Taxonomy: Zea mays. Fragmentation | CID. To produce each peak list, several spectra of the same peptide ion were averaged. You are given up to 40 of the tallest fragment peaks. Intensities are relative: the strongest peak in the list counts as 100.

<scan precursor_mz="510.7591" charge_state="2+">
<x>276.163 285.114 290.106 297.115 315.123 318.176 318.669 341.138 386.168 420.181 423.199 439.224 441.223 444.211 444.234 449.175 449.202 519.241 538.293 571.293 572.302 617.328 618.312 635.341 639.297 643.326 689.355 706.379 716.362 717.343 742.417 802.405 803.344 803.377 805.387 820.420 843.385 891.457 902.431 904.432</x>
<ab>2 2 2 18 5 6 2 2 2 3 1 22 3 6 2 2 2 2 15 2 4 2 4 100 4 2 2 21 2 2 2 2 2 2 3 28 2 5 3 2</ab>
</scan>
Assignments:
- y2 +TR, 276.163
- y3 +Y, 439.224
- y4 +V, 538.293
- y5 +P, 635.341
- y5(2+), 318.176
- y6 +A, 706.379
- y7 +N, 820.420
- y8 +A, 891.457
- b3 +EAN, 315.123
- b4 +A, 386.168
- y5-H2O, 617.328
- y5-NH3, 618.312
- y6-NH3, 689.355
- y7-H2O, 802.405
- b3-H2O, 297.115
Likeliest peptide: EANAPVYTR (secure)
PTMs: none
Theoretical neutral mass: 1019.5036 Da
Bond coverage: 7 of 8
Order not fixed by the main ion series: T8-R9